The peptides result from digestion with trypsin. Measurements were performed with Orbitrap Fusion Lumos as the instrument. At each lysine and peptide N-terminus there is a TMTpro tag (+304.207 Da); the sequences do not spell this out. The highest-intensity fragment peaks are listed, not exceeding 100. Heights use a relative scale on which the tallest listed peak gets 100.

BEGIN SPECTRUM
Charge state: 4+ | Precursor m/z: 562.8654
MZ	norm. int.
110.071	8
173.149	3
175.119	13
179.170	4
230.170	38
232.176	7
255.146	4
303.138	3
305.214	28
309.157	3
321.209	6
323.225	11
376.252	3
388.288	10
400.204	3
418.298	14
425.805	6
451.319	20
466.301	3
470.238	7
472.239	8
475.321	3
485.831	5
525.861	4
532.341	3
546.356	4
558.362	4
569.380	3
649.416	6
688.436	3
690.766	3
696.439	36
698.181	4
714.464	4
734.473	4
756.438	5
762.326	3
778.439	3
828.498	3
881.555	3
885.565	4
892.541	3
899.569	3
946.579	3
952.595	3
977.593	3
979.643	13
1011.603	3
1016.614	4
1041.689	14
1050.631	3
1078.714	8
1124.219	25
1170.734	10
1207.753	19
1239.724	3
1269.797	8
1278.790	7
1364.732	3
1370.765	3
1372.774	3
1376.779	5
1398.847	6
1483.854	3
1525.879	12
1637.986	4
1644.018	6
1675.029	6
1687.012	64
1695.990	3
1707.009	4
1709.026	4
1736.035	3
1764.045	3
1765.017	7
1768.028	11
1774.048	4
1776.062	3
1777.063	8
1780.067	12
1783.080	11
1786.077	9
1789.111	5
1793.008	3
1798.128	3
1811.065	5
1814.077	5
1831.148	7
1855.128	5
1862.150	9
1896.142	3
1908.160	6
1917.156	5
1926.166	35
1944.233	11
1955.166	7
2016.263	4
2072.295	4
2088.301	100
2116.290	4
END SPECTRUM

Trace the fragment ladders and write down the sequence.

The neutral mass of the precursor (m/z 562.8654, 4+) is 2247.432 Da.

With water plus a proton (19.018) as the starting point, the y ladder from the C-terminus reads:
y1 451.319: +432.301 = K(+304.21)
y? 1041.689: +590.370 = a gap, not read here
y? 1170.734: +129.045 = E
y? 1269.797: +99.063 = V
y? 1398.847: +129.050 = E
y? 1831.148: +432.301 = K(+304.21)
Step from the last y ion to MH+: 417.29 = L/I with the terminal +304.21

b ions: N-terminus first, starting mass one proton (1.007):
b1 418.298: +417.291 = L/I with the terminal +304.21
b3 979.643: +561.345 = a gap that could be E + K(+304.21)
b4 1078.714: +99.071 = V
b5 1207.753: +129.039 = E
b6 1278.790: +71.037 = A
b8 1798.128: +519.338 = a gap that could be K(+304.21) + S
From the final b ion to the full peptide (MH+, water subtracted): 432.30 = K(+304.21)

These steps get as far as LKEVEA{519.338}K, leaving the gaps open. L stands for leucine or isoleucine, which have the same mass.

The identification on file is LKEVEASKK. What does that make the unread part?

519.338 Da is SK(tmtpro), whose residues add up to 519.334.
Calculated mass 2247.431 Da; observed 2247.432 Da.

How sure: 99%
Assignments:
305.214 cleaved tag
418.298 b1
425.805 b2++
451.319 y1
485.831 y3++
558.362 precursor-H2O++++
899.569 b8++
979.643 b3
1041.689 y4
1078.714 b4
1170.734 y5
1207.753 b5
1269.797 y6
1278.790 b6
1398.847 y7
1798.128 b8
1831.148 y8